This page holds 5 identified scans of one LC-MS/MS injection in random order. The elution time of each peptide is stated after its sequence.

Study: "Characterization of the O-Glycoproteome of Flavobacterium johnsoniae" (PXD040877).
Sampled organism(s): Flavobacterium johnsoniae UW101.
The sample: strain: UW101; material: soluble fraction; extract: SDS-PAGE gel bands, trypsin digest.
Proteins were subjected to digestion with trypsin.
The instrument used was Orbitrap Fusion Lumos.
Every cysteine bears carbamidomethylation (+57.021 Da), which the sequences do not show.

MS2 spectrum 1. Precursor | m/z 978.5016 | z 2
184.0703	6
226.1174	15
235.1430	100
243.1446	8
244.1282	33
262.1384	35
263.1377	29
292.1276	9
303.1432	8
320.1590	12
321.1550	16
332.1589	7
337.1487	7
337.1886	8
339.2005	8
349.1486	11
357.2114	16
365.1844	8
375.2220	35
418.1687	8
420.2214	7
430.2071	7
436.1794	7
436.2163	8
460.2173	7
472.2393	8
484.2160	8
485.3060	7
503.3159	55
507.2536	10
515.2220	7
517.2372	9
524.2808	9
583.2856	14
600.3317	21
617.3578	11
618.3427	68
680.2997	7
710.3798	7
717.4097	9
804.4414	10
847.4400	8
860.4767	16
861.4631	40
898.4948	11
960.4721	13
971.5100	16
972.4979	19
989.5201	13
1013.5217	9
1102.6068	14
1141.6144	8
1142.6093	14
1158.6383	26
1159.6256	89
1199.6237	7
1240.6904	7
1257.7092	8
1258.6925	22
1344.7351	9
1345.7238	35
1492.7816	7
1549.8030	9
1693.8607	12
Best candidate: YVGSGFSVGLQGSVN[Deamidated]KIDK
Match probability: 98%
Fragment annotation:
- a2, 235.1430
- y11, 1159.6256
- y5, 618.3427
- y4, 503.3159
- y8, 861.4631
- y13, 1345.7238
- y2, 262.1384
- y3, 375.2220
- y2-18, 244.1282
- b2, 263.1377
- y12, 1258.6925
- y5-18, 600.3317
- y9-17, 972.4979
- y3-18, 357.2114
- y9-18, 971.5100
- y11-17, 1142.6093
- y10, 1102.6068
- y9, 989.5201
- b3, 320.1590
- y17, 1693.8607
- GSGF internal, 349.1486
- y7, 804.4414
- y6, 717.4097
- SGF internal, 292.1276
- y15, 1549.8030
- y11-18, 1141.6144
- y17^2, 847.4400
- N[Deamidated]KID internal, 472.2393
- y4-18, 485.3060
- y12-18, 1240.6904
- b7-18, 680.2997
- y14, 1492.7816
Retention time: 32.3 min

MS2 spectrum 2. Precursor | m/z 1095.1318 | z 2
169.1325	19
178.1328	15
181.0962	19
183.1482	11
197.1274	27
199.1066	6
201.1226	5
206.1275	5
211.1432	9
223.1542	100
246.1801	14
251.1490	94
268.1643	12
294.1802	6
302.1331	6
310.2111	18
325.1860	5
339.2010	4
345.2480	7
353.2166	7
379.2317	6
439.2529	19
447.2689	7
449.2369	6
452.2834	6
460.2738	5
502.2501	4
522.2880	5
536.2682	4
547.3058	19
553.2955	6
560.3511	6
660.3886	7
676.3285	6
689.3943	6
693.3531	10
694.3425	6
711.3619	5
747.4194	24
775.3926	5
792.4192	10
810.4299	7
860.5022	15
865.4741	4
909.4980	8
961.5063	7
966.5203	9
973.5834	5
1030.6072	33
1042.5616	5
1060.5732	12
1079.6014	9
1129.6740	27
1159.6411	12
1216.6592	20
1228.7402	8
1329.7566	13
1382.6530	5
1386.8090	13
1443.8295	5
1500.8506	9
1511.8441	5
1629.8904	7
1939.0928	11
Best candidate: HLPVLENGTVVGIISISDVVK
Match probability: 90%
Fragment annotation:
- a2, 223.1542
- b2, 251.1490
- y10, 1030.6072
- y11, 1129.6740
- PV internal, 197.1274
- y7, 747.4194
- b12, 1216.6592
- y5, 547.3058
- PV-28 internal, 169.1325
- PVLE internal, 439.2529
- LPV internal, 310.2111
- y8, 860.5022
- y2, 246.1801
- y14, 1386.8090
- b13, 1329.7566
- b11, 1159.6411
- b10, 1060.5732
- y19, 1939.0928
- LP-28 internal, 183.1482
- y15, 1500.8506
- LP internal, 211.1432
- y12, 1228.7402
- b9, 961.5063
- y3, 345.2480
- y16, 1629.8904
- b4, 447.2689
- y6, 660.3886
- SDV internal, 302.1331
- PVLEN internal, 553.2955
- b6, 689.3943
- b5, 560.3511
- y4, 460.2738
- b10-18, 1042.5616
- b15-18, 1511.8441
- y9, 973.5834
- TV internal, 201.1226
Retention time: 42.7 min

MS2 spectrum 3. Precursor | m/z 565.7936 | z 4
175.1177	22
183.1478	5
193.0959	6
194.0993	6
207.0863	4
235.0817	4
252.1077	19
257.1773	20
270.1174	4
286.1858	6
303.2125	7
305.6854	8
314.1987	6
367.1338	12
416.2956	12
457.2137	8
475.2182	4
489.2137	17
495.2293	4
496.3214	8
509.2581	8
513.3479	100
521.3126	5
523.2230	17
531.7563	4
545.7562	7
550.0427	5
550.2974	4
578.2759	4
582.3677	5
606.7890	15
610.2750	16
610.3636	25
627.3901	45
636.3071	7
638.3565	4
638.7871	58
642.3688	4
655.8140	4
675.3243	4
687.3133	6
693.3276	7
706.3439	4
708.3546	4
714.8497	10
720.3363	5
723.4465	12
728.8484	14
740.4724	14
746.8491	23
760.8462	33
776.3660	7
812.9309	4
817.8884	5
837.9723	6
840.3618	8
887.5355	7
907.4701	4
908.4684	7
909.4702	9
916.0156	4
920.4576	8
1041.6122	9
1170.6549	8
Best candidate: HNN[Deamidated]GVIGM[Oxidation]HLEGPFLNPLKR
Match probability: 98%
Fragment annotation:
- y4, 513.3479
- b12^2, 638.7871
- y5, 627.3901
- b14^2, 760.8462
- y5-17, 610.3636
- y1, 175.1177
- y4^2, 257.1773
- b2, 252.1077
- b9^2, 489.2137
- b5, 523.2230
- b11^2, 610.2750
- y6, 740.4724
- y3, 416.2956
- y6-17, 723.4465
- b3, 367.1338
- y9, 1041.6122
- y5-17^2, 305.6854
- y4-17, 496.3214
- y10, 1170.6549
- b8, 840.3618
- b6, 636.3071
- b7, 693.3276
- y7, 887.5355
- b10^2, 545.7562
- b8-64, 776.3660
- y2, 303.2125
- b13^2, 687.3133
- y5^2, 314.1987
- y2-17, 286.1858
- y9^2, 521.3126
- y14^2, 812.9309
- y11^2, 642.3688
- a5, 495.2293
- b2-17, 235.0817
Retention time: 31.7 min

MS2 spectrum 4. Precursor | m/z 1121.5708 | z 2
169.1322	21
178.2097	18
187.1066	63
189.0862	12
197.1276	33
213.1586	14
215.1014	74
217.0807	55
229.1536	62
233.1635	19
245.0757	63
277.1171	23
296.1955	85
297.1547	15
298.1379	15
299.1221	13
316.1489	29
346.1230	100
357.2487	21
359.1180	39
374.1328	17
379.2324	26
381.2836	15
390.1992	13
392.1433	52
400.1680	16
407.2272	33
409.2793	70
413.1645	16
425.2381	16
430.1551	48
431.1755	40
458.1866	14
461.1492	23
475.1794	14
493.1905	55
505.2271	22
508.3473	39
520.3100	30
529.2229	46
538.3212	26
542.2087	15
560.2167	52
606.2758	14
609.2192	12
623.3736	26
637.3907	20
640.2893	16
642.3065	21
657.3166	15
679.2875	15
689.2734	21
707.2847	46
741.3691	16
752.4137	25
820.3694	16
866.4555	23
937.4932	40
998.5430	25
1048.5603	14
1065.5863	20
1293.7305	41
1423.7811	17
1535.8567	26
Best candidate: DVTDEFIEPVVIVDENAKPL
Match probability: 99%
Fragment annotation:
- TDE internal, 346.1230
- PVV internal, 296.1955
- b2, 215.1014
- PVVI internal, 409.2793
- a2, 187.1066
- y2, 229.1536
- TDEF internal, 493.1905
- b5, 560.2167
- DEF internal, 392.1433
- DENA internal, 430.1551
- b6, 707.2847
- y12, 1293.7305
- b4, 431.1755
- PVVIV internal, 508.3473
- DEN internal, 359.1180
- b3, 316.1489
- y14, 1535.8567
- PVVIVD internal, 623.3736
- y9, 998.5430
- DEFI internal, 505.2271
- y3, 357.2487
- b6-18, 689.2734
- DEF-18 internal, 374.1328
- b4-18, 413.1645
- EPVV internal, 425.2381
- b7, 820.3694
- b5-18, 542.2087
- a6, 679.2875
- b3-18, 298.1379
- VDEN internal, 458.1866
- EFI internal, 390.1992
Retention time: 49.4 min

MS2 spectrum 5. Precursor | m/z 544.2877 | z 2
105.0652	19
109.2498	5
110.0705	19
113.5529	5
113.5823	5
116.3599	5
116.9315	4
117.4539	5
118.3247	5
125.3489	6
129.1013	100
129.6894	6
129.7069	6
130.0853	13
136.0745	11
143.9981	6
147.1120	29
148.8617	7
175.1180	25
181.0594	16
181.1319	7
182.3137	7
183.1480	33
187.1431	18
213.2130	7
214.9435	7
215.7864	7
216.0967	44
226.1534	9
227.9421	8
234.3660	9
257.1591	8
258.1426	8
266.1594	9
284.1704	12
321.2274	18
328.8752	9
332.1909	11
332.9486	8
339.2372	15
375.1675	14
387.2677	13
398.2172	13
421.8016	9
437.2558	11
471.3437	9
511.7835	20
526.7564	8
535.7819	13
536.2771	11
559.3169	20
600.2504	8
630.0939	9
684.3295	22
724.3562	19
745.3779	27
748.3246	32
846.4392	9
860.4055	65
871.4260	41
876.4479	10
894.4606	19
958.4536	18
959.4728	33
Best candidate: KVDADGN[Deamidated]VIR
Match probability: 98%
Fragment annotation:
- y8, 860.4055
- y9, 959.4728
- y7, 745.3779
- y1, 175.1180
- y5, 559.3169
- y3, 387.2677
Retention time: 22.0 min